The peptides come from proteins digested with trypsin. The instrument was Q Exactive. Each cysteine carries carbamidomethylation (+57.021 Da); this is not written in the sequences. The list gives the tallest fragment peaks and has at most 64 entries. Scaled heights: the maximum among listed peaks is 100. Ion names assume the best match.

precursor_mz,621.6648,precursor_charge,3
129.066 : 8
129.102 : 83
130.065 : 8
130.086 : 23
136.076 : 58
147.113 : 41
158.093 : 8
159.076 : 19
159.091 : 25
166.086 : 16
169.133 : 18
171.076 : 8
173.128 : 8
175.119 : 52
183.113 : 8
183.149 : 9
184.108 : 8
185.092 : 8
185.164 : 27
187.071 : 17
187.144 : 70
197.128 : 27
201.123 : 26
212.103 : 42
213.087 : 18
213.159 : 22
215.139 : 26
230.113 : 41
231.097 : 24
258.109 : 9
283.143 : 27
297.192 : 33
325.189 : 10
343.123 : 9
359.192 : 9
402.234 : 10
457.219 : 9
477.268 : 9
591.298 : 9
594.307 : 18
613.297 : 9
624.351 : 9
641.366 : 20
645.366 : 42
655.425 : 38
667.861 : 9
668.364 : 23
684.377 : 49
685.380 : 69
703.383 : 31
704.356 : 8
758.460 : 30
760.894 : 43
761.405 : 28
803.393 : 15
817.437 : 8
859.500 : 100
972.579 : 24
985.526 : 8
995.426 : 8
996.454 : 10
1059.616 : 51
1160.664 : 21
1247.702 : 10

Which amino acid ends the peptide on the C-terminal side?
It is lysine (K).

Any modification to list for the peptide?
No, nothing to report.

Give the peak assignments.
mz,ion
147.113,y1 +K
402.234,y4 +PTG
645.366,y6 +SR
758.460,y7 +L
859.500,y8 +T
972.579,y9 +I
1059.616,y10 +S
1160.664,y11 +T
1247.702,y12 +S
624.351,y12 2+
667.861,y13 2+ +S
703.383,y14 2+ +A
760.894,y15 2+ +D
817.437,y16 2+ +I
129.066,b2 +GA
230.113,b3 +T
129.102,y1-H2O
130.086,y1-NH3
212.103,b3-H2O
325.189,b4-H2O

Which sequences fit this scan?
GATIDASSTSITLSRPTGK
Estimated probability: 99%